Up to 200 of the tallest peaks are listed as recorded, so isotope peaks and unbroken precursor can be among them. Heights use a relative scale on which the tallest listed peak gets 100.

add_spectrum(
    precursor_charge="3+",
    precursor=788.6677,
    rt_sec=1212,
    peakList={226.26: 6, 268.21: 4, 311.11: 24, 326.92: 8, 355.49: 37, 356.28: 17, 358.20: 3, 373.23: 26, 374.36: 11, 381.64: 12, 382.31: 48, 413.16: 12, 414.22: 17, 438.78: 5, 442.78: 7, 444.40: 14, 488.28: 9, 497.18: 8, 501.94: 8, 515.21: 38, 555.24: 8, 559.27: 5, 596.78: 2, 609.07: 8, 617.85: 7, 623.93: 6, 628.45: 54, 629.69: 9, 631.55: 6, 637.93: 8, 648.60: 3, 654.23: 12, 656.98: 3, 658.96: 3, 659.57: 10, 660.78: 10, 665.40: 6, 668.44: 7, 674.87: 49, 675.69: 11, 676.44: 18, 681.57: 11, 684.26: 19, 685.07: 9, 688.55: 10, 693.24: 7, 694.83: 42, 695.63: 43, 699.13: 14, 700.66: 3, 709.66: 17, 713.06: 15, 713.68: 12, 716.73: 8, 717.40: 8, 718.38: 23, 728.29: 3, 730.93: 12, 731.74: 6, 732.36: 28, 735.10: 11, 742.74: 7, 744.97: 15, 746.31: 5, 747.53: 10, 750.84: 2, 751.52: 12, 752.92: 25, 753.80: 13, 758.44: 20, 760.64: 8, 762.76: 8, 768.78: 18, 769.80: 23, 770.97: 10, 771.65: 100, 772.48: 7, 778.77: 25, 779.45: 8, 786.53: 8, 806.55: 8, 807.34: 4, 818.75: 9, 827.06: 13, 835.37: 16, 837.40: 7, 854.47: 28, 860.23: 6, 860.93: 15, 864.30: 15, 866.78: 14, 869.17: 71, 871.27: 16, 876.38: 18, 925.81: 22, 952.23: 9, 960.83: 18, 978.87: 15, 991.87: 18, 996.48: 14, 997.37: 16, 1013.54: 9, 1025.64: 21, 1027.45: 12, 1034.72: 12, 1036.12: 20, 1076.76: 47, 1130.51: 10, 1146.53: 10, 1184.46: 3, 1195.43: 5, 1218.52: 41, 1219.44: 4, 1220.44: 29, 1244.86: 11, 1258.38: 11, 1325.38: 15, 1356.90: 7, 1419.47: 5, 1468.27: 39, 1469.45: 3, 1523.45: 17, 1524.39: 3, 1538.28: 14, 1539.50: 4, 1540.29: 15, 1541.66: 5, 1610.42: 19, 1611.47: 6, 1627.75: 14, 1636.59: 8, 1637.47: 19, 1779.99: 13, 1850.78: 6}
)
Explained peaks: y3 (373.23), y4 (444.40), y5 (515.21), y6 (628.45), y8²⁺ (414.22), y12²⁺ (676.44), y14 (1627.75), y17²⁺ (991.87), y18²⁺ (1027.45), b4 (311.11), b5 (382.31), b10 (1013.54), b16²⁺ (869.17), b17²⁺ (925.81), b18²⁺ (960.83), b19²⁺ (996.48), y2-H2O (226.26), b13-H2O²⁺ (695.63)
Top hit: AAAPAPEEEM[+15.9949]DEC[+47.9847]EQALAAEPK, uncertain, 50% / AAAPAP[+15.9949]EEEMDEC[+47.9847]EQALAAEPK, outside chance, 35%
The peaks do not settle the modification site.
Source protein: Elongation factor 1-gamma (EEF1G, P26641) | Position in protein: 254-275 | Protein's organism: Homo sapiens | Precursor neutral mass: 2362.981 Da

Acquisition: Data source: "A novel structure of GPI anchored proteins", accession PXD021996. The sample material stems from Homo sapiens. The study asks how GPI anchors are linked to proteins when the third mannose or its ethanolamine-phosphate is missing. Tagged CD59 was released by PI-PLC from wild type and PIGB-knockout HEK293 cells, purified, and the GPI-linked C-terminal peptide was analysed by LC-MS. The protein sample was treated with trypsin for digestion. Mass spectrometer used: LTQ Orbitrap Velos. Low-resolution MS/MS; allow 0.5 m/z on fragment masses.